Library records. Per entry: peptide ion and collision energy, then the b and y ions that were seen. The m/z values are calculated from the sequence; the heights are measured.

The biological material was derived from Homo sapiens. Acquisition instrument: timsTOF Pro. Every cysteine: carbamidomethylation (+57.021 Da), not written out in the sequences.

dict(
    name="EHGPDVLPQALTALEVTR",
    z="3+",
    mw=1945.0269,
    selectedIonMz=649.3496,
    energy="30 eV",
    peak_list=[(276.167,824,"y2"),(324.130,516,"b3"),(395.227,999,"y7 2+"),(504.278,558,"y4"),(522.759,603,"b10 2+"),(536.210,266,"b5"),(551.317,562,"y10 2+"),(599.843,583,"y11 2+"),(617.362,229,"y5"),(635.278,641,"b6"),(688.399,166,"y6"),(748.362,616,"b7"),(789.446,745,"y7"),(902.531,283,"y8"),(973.474,325,"b9"),(973.568,504,"y9"),(1044.511,225,"b10"),(1101.626,350,"y10")]
)

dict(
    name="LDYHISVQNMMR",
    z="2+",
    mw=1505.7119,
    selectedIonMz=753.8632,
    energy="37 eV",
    peak_list=[(306.159,457,"y2"),(437.200,245,"y3"),(529.241,999,"b4"),(551.243,293,"y4"),(642.325,702,"b5"),(679.301,464,"y5"),(729.357,590,"b6"),(778.370,382,"y6"),(828.425,215,"b7"),(865.402,992,"y7"),(978.486,559,"y8"),(1070.526,157,"b9"),(1115.545,252,"y9"),(1278.608,242,"y10")]
)

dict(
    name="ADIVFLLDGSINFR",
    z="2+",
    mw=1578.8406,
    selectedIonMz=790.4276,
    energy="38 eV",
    peak_list=[(300.155,174,"b3"),(399.224,545,"b4"),(436.230,704,"y3"),(546.292,575,"b5"),(636.346,538,"y5"),(659.376,999,"b6"),(693.368,575,"y6"),(808.395,530,"y7"),(887.487,310,"b8"),(921.479,575,"y8"),(1181.631,590,"y10")]
)

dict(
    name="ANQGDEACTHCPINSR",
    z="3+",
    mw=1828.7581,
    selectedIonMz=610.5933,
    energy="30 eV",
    peak_list=[(442.214,823,"y7 2+"),(489.278,478,"y4"),(572.753,771,"y9 2+"),(586.331,573,"y5"),(608.271,838,"y10 2+"),(730.306,683,"y12 2+"),(746.361,345,"y6"),(758.817,999,"y13 2+"),(822.846,602,"y14 2+"),(828.331,698,"b15 2+"),(879.868,624,"y15 2+"),(883.420,823,"y7")]
)

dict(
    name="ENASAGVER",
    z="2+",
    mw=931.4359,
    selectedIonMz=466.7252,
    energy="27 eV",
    peak_list=[(460.251,999,"y4"),(531.289,416,"y5"),(618.321,492,"y6"),(689.358,507,"y7"),(803.401,387,"y8")]
)

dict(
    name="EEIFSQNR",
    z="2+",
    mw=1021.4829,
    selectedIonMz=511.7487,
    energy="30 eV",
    peak_list=[(259.092,75,"b2"),(289.162,90,"y2"),(417.220,106,"y3"),(504.252,540,"y4"),(651.321,999,"y5"),(764.405,662,"y6"),(893.448,71,"y7")]
)

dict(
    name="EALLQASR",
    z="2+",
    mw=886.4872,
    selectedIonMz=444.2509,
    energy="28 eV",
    peak_list=[(333.188,630,"y3"),(427.255,374,"b4"),(461.247,999,"y4"),(574.331,764,"y5"),(687.415,899,"y6"),(758.452,578,"y7")]
)

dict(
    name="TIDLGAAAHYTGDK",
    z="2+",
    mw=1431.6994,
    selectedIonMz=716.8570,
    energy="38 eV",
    peak_list=[(330.166,913,"b3"),(420.209,478,"y4"),(443.250,863,"b4"),(571.309,928,"b6"),(583.272,878,"y5"),(720.331,999,"y6"),(791.368,635,"y7"),(850.442,492,"b9"),(862.405,350,"y8"),(933.442,364,"y9"),(990.464,521,"y10"),(1013.505,735,"b10"),(1103.548,500,"y11"),(1171.574,442,"b12"),(1218.575,414,"y12")]
)

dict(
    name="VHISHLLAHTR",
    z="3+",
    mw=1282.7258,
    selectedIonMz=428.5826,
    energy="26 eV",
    peak_list=[(276.167,248,"y2"),(413.226,361,"y3"),(424.248,303,"y7 2+"),(437.251,143,"b4"),(467.764,270,"y8 2+"),(484.263,188,"y4"),(504.791,163,"b9 2+"),(524.307,159,"y9 2+"),(574.310,283,"b5"),(592.836,165,"y10 2+"),(597.347,999,"y5"),(710.431,200,"y6"),(847.490,121,"y7"),(934.522,127,"y8")]
)